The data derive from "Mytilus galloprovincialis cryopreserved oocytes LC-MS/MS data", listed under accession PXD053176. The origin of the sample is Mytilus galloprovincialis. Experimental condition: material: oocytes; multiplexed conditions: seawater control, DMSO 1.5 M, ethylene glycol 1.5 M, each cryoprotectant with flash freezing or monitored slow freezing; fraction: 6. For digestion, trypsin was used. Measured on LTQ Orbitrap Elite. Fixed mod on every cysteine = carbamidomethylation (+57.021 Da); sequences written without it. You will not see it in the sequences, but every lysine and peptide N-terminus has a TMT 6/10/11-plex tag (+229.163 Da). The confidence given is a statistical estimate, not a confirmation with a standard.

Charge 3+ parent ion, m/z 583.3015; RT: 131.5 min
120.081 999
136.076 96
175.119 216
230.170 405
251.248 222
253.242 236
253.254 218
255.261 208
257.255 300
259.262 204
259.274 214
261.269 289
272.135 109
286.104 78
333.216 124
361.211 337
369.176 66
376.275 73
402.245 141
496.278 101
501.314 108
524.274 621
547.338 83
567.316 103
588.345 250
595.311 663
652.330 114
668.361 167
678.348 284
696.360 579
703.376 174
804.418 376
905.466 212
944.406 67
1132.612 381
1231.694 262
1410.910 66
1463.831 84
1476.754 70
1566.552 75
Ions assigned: 175.119 = y1 +R, 402.245 = y3 +LN, 501.314 = y4 +V, 588.345 = y5 +S, 703.376 = y6 +D, 804.418 = y7 +T, 905.466 = y8 +T, 361.211 = b1 +M, 524.274 = b2 +Y, 595.311 = b3 +A, 696.360 = b4 +T, 272.135 = y2-NH3, 678.348 = b4-H2O, 333.216 = a1, 496.278 = a2, 567.316 = a3, 668.361 = a4, 120.081 = immonium F, 136.076 = immonium Y, 230.170 = cleaved tag
Candidate peptides:
  MYATFTTDSVLNR: 99%
Calculated monoisotopic mass: 1746.8814 Da
Intensity explained: 65%
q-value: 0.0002
Order not fixed by the main ion series: L11-N12